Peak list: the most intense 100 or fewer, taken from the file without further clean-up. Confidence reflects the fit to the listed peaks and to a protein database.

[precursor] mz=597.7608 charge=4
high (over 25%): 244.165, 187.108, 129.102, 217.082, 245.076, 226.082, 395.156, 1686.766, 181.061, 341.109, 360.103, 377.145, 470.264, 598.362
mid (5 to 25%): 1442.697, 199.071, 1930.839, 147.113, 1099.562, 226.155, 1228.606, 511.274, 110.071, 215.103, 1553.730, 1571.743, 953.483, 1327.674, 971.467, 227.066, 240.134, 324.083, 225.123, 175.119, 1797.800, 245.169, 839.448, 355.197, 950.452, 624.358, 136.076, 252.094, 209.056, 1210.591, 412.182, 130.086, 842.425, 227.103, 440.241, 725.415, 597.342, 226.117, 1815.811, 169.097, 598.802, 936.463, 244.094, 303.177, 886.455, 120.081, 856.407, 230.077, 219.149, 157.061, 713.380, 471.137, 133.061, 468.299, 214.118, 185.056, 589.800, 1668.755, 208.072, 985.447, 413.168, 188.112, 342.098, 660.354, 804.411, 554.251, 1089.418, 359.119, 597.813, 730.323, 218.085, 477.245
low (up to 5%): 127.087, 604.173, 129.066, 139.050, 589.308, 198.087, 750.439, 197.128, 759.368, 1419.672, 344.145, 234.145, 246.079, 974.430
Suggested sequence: ENDVDEDEDVEKEEDKPEPK, near certain, 99%
Molecular formula: C97H150N24O46
Theoretical neutral mass: 2387.0136 Da
Precursor error: +0.2 ppm
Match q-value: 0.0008
Precursor neutral mass: 2387.014 Da
Order not fixed by the main ion series: E1-N2, D15-K16
Annotated peaks: 129.102: y1-H2O | 130.086: y1-NH3 | 147.113: y1 | 187.108: y3²⁺ | 215.103: DV internal | 217.082: DE-CO internal | 218.085: DE-CO internal iso1 | 226.082: b2-H2O | 226.155: y2-H2O | 227.066: b2-NH3 | 227.103: PE internal | 230.077: ND internal | 244.094: b2 | 244.165: y2 | 245.076: DE internal | 245.169: y2 iso1 | 246.079: DE internal iso1 | 341.109: b3-H2O | 344.145: VDE internal | 355.197: y3-H2O | 359.119: b3 | 360.103: DED internal | 470.264: y4 | 713.380: y6 | 842.425: y7 | 971.467: y8 | 1099.562: y9 | 1210.591: y10-H2O | 1228.606: y10 | 1327.674: y11 | 1442.697: y12 | 1553.730: y13-H2O | 1571.743: y13 | 1668.755: y14-H2O | 1686.766: y14 | 1797.800: y15-H2O | 1815.811: y15 | 1930.839: y16

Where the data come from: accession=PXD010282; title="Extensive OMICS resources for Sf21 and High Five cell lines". Species in the dataset: Spodoptera frugiperda and Trichoplusia ni. Sample details: strain: Sf21; material: cells; extract: tryptic peptides, high pH reversed-phase prefractionated; method: MaxQuant Andromeda peak list, HCD FTMS. The proteins had been digested by trypsin. Processing: isotope clusters collapsed and converted to charge 1; other peaks left as measured.